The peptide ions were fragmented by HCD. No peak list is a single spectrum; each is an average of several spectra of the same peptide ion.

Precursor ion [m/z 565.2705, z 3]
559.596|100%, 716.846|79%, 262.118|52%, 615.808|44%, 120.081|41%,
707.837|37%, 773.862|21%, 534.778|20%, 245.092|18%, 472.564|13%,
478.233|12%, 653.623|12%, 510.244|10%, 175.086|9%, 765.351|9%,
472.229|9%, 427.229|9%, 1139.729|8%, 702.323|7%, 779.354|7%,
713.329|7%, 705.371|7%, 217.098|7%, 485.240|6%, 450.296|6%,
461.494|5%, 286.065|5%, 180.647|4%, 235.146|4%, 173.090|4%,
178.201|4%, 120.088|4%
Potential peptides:
1. FNWYVDGVEVHNAK[Oxidation]	weak
Assignments:
  120.081 imm. F
  245.092 b2-NH3
  262.118 b2
  478.233 y12 3+
  485.240 y4
  559.596 parent-NH3 3+
  707.837 y12-H2O 2+
  716.846 y12 2+
  765.351 y13-NH3 2+
  773.862 y13 2+